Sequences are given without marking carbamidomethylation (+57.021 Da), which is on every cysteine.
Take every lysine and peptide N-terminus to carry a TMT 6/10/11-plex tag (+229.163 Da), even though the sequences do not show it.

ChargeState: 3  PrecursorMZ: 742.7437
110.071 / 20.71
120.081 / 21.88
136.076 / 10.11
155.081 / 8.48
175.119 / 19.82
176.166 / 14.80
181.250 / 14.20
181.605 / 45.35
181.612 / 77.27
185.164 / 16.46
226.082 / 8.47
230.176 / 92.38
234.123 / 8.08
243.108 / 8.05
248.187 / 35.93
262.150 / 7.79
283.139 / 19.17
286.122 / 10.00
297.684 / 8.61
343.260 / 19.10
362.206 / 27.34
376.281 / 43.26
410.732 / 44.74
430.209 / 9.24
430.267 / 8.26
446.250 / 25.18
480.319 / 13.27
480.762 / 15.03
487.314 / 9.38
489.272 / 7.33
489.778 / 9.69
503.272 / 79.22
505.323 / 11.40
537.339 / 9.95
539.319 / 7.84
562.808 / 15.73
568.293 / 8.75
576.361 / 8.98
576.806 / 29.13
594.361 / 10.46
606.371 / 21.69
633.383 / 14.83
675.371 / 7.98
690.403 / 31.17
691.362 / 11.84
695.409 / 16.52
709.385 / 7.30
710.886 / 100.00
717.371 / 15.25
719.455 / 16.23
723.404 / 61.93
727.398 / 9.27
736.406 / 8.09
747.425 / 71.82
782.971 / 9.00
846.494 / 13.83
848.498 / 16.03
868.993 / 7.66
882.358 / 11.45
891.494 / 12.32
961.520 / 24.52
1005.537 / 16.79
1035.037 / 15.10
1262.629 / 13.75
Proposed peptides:
1. LHGGEPANFLDVGGGAT[Formyl]K - 0.90
Theoretical neutral mass: 2225.1846 Da | Mass error: +11.1 ppm | Bond coverage: 17 of 17 | From protein: Succinate--CoA ligase [ADP-forming] subunit beta (sucC, P0A838) | Taxon: Escherichia coli | Observed mass: 2225.209 Da | Stretches of unproven order: none
Ions assigned: b8(2+) = 503.272, y6 = 747.425, b5 = 723.404, b6(2+) = 410.732, y1 = 376.281, y5 = 690.403, b9(2+) = 576.806, b5(2+) = 362.206, b7(2+) = 446.250, y8 = 961.520, immonium F = 120.081, immonium H = 110.071, b1 = 343.260, b8 = 1005.537, a5 = 695.409, y4 = 633.383, y7 = 846.494, b2 = 480.319, b7 = 891.494, y2 = 505.323, b4 = 594.361, b3 = 537.339, y2-18 = 487.314, PANF internal = 430.209, y3 = 576.361, b9-17(2+) = 568.293, b4(2+) = 297.684

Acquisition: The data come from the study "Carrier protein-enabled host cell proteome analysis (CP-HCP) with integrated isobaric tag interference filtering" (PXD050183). The biological source of the sample is Escherichia coli. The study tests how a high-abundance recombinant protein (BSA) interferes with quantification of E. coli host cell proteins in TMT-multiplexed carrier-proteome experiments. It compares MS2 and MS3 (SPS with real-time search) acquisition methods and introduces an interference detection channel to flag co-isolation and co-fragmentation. Recorded for this sample: strain: DH5-alpha; material: cell lysate digest; medium: LB broth. Proteins were cut into peptides with trypsin. Run on Orbitrap Fusion, fragmented with HCD.